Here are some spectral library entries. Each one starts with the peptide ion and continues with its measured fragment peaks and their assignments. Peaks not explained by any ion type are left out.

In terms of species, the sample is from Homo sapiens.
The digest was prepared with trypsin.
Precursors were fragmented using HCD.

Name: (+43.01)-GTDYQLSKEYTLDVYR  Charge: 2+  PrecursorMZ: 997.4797
175.118 50 y1
184.072 7 b2-H2O
202.084 12 b2
216.133 6 internal SK
242.149 7 internal QL
292.128 33 internal YQ
299.098 66 b3-H2O
317.108 80 b3
338.182 12 y2
437.250 69 y3
452.177 11 a4
480.175 38 b4
552.279 10 y4
665.360 11 y5
766.413 13 y6
929.473 37 y7
988.964 8 p-NH3++
1048.450 7 b9-NH3
1058.517 58 y8
1186.614 31 y9
1256.628 8 y10-NH3
1273.642 100 y10
1386.721 50 y11
Estimated confidence: secure, 99%

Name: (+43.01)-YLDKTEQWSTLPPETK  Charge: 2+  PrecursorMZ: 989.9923
136.076 10 imm(Y)
147.113 6 y1
159.092 1 imm(W)
179.081 9 a1
195.112 2 internal PP
207.077 15 b1
227.103 2 internal PE
230.150 3 y2-H2O
244.129 9 internal DK
248.160 14 y2
306.145 1 internal PPE-H2O
324.156 9 internal PPE
328.149 2 internal PET
357.211 2 internal LDK
359.194 2 y3-H2O
407.194 2 a3
425.204 6 internal PPET
456.245 2 y4-H2O
474.257 20 y4
545.259 2 b8-H2O++
553.295 11 y5-H2O
571.309 100 y5
684.395 2 y6
793.374 2 b6
872.473 6 y8
1058.555 3 y9
1089.506 2 b8-H2O
1169.596 2 y10-NH3
1416.712 2 y12
Estimated confidence: secure, 98%

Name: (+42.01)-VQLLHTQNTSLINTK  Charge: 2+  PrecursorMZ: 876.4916
110.071 13 imm(H)
129.102 12 y1-H2O
147.113 25 y1
242.151 30 a2
248.160 51 y2
270.144 100 b2
345.180 18 y3-NH3
362.204 67 y3
383.229 83 b3
475.292 28 y4
496.315 13 b4
628.844 25 y11++
629.343 28 y11++ 13C
633.380 16 b5
867.489 59 p-H2O++
867.983 80 p-NH3++
Estimated confidence: probable, 90%